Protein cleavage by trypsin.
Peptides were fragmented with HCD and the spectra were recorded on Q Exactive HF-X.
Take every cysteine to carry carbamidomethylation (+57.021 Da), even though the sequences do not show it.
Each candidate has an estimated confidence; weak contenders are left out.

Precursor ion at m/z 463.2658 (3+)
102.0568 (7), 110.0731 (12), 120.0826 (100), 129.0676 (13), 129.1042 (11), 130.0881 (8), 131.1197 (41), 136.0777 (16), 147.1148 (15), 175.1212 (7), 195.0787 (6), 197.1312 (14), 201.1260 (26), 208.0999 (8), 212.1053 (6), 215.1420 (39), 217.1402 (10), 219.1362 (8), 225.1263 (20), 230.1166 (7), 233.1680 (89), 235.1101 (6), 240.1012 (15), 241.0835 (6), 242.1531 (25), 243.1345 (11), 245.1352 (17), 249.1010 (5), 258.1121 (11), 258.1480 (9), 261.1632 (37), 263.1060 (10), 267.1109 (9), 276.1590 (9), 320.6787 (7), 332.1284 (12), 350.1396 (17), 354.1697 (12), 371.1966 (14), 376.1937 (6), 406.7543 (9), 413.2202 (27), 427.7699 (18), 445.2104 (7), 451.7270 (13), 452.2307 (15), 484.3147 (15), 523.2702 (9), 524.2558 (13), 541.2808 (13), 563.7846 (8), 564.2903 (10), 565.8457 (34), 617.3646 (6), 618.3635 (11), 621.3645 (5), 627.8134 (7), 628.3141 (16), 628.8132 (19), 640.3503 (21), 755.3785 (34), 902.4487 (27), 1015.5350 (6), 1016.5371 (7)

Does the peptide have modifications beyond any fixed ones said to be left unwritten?
No modification to report.

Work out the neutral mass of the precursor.
1386.776 Da, from (m/z − 1.00728) × 3.

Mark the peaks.
175.1212 y(1); 427.7699 y(7)(2+); 484.3147 y(8)(2+); 565.8457 y(9)(2+); 258.1121 b(2); 902.4487 b(7); 451.7270 b(7)(2+); 1015.5350 b(8); 621.3645 y(10)-NH3(2+); 240.1012 b(2)-H2O; 241.0835 b(2)-NH3; 102.0568 a(1); 230.1166 a(2); 136.0777 Y immonium; 452.2307 b(7)(2+) 13C; 1016.5371 b(8) 13C

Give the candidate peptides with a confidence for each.
EQYIRPDLVVR
Match confidence: confident, 99%
Probably co-isolated: LQELFDVQHEK (3+, m/z 462.58): 147.1148 y(1); 242.1531 b(2); 276.1590 y(2); 371.1966 b(3); 413.2202 y(3); 541.2808 y(4); 640.3503 y(5); 755.3785 y(6)